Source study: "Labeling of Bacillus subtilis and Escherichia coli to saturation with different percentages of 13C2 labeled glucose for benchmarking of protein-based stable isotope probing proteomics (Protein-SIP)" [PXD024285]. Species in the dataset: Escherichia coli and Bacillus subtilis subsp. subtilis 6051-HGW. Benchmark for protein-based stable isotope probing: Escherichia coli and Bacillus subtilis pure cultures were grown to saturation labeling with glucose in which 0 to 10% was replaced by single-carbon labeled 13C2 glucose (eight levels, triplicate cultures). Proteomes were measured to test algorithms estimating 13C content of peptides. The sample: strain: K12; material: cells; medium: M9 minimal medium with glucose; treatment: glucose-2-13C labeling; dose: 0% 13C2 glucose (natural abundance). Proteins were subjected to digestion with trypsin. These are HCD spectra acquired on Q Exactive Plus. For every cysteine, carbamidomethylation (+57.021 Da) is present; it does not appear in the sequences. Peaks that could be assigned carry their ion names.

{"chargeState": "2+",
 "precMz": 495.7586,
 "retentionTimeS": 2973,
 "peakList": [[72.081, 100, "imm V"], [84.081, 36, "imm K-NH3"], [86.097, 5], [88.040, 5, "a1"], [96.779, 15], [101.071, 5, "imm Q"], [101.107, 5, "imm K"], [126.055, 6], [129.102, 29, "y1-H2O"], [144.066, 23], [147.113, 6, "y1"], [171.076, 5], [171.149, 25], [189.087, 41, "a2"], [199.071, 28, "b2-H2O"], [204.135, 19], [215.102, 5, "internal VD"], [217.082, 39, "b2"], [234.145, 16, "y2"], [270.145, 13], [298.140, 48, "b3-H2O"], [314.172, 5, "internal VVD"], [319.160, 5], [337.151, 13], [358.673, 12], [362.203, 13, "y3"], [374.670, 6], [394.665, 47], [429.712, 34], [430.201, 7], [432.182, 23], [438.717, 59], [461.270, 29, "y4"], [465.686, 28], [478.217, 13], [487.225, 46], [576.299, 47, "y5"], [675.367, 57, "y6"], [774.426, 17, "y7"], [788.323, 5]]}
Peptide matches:
1. DTVVDVQSK (confidence 99%)
Molecular formula: C41H71N11O17
Mass error: -0.3 ppm
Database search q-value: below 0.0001
Source protein: Glucans biosynthesis protein G (mdoG, P67556)
Position in protein: 227-235